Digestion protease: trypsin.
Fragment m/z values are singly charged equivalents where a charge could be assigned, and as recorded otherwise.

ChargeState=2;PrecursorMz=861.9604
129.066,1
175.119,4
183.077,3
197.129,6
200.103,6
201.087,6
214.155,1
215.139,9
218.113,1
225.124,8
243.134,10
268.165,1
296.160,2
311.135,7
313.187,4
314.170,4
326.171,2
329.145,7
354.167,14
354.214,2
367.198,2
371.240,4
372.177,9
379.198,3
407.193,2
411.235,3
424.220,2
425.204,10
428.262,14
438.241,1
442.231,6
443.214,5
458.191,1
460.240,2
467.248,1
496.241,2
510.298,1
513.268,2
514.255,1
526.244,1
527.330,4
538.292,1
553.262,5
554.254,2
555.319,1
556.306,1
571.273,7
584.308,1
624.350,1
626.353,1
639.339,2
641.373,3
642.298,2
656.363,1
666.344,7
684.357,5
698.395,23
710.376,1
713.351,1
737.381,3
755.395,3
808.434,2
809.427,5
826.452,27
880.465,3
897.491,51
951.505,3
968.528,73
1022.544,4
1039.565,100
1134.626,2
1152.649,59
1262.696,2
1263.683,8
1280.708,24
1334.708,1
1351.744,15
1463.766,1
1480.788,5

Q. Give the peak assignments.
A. [(175.119, "y1"), (371.240, "y3"), (428.262, "y4"), (527.330, "y5"), (641.373, "y6"), (698.395, "y7"), (826.452, "y8"), (897.491, "y9"), (968.528, "y10"), (1039.565, "y11"), (1152.649, "y12"), (1280.708, "y13"), (1351.744, "y14"), (1480.788, "y15"), (243.134, "b2"), (372.177, "b3"), (443.214, "b4"), (571.273, "b5"), (684.357, "b6"), (755.395, "b7"), (354.214, "y3-NH3"), (411.235, "y4-NH3"), (624.350, "y6-NH3"), (809.427, "y8-NH3"), (880.465, "y9-NH3"), (951.505, "y10-NH3"), (1022.544, "y11-NH3"), (1263.683, "y13-NH3"), (1334.708, "y14-NH3"), (1463.766, "y15-NH3"), (225.124, "b2-H2O"), (354.167, "b3-H2O"), (425.204, "b4-H2O"), (553.262, "b5-H2O"), (666.344, "b6-H2O"), (737.381, "b7-H2O"), (215.139, "a2"), (656.363, "a6"), (183.077, "internal EA-H2O"), (197.129, "internal PV"), (200.103, "internal AQ"), (201.087, "internal EA"), (296.160, "internal LEA-H2O"), (311.135, "internal EAQ-H2O"), (313.187, "internal AQL"), (314.170, "internal LEA"), (329.145, "internal EAQ"), (442.231, "internal LEAQ")]

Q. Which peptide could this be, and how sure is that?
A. {"ELEAQLAAAQGNVGPVR": "confident"}

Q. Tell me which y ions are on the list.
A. y1, y3, y4, y5, y6, y7, y8, y9, y10, y11, y12, y13, y14 and y15.